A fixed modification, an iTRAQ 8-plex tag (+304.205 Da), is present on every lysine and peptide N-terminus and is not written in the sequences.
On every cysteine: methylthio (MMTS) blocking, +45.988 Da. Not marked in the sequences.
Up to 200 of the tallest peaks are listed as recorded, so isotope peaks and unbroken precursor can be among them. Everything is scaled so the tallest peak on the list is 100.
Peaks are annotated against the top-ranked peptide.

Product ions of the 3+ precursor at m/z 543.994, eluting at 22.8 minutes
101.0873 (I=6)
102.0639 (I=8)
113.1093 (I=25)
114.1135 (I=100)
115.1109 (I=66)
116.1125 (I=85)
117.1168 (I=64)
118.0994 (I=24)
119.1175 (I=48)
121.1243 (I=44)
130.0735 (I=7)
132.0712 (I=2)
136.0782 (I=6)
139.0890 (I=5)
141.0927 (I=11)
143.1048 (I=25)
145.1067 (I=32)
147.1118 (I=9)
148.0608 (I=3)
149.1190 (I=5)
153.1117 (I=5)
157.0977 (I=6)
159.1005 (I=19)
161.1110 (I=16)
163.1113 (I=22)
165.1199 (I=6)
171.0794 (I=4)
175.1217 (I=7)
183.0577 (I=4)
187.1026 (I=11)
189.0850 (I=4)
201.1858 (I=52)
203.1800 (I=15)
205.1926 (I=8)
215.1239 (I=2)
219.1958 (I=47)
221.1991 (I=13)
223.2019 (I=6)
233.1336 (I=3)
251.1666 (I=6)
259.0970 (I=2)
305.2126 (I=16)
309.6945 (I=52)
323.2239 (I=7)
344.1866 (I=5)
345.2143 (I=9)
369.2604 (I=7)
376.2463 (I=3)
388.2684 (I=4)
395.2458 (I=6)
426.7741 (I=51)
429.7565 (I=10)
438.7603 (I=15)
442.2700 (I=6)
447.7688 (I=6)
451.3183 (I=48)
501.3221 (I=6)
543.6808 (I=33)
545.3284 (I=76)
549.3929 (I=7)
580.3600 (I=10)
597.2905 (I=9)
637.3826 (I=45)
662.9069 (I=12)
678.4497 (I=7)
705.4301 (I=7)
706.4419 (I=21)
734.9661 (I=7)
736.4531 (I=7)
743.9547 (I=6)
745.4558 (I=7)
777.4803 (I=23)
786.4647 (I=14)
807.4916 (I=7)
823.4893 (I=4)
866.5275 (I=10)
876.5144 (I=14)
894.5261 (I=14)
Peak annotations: [(451.32, "y1 +K"), (580.36, "y2 +E"), (637.38, "y3 +G"), (736.45, "y4 +V"), (376.25, "b1 +A"), (894.53, "b5"), (876.51, "b5-H2O"), (866.53, "a5"), (136.08, "Y immonium"), (305.21, "intact tag"), (113.11, "tag reporter"), (114.11, "tag reporter"), (115.11, "tag reporter"), (116.11, "tag reporter"), (117.12, "tag reporter"), (119.12, "tag reporter")]
Candidate: AIELYVGEK (prob. 98%)
Mods: only the fixed ones
Matched intensity: 39%
Bonds covered: 5 of 8
From protein: Transmembrane protein (Lalb_Chr05g0229901, A0A6A4QKV5)
Position in protein: 130-138
Order not shown by the fragments: I2-Y5

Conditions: The study covers Lupinus albus and Lupinus mutabilis. The study asks how sugar starvation and asparagine feeding change the proteome of lupin embryonic axes, with a focus on lipid breakdown, peroxisomes and autophagy. Embryonic axes of white lupin and Andean lupin were isolated from imbibed seeds and cultured for 96 h in the dark on Heller medium with or without 60 mM sucrose, each with or without 35 mM asparagine. Proteins were compared by multiplexed iTRAQ labelling in three independent experiments. Sample details: material: embryonic axes; time: 96 h in vitro culture; medium: Heller medium. The proteins had been digested by trypsin. Data acquired on Q Exactive.